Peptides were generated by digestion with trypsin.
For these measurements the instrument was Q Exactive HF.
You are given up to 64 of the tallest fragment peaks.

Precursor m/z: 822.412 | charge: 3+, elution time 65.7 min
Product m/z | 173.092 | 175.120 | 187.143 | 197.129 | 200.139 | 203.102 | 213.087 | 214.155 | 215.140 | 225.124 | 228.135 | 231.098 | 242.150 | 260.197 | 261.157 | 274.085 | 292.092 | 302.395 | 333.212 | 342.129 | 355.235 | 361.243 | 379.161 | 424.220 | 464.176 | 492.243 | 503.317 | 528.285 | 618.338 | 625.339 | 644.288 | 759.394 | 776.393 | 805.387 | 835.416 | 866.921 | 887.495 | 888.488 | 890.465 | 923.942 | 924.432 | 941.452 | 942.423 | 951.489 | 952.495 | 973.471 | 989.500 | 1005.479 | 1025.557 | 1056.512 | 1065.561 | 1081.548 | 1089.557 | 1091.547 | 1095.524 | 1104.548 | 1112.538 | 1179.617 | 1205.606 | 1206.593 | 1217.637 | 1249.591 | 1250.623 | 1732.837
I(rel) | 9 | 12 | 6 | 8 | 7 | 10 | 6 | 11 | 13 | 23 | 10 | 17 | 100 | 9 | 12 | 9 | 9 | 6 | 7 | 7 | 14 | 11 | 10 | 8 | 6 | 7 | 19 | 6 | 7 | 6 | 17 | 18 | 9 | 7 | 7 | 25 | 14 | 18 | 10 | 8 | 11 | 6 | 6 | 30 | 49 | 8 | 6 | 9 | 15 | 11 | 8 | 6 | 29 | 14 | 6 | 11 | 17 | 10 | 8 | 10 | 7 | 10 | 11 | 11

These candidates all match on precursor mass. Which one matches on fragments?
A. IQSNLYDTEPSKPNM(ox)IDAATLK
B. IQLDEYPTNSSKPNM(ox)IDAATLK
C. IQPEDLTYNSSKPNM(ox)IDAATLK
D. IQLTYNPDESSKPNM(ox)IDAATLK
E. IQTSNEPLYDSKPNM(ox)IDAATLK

Chosen: D (IQLTYNPDESSKPNM(ox)IDAATLK).

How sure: 95%
What each peak is: 242.150 b2+, 1089.557 y10+, 866.921 y16++, 225.124 b2-NH3+, 503.317 y5+, 644.288 internal PDESSK, 1112.538 y20++, 1025.557 y10-CH4SO+, 355.235 b3+, 1732.837 y16+, 214.155 a2+, 361.243 y3+, 924.432 b16++, 379.161 internal TYN, 1005.479 y18++, 260.197 y2+, 973.471 y18-CH4SO++, 923.942 y17++, 342.129 internal PDE, 492.243 internal LTYN, 618.338 y6+, 1217.637 y11+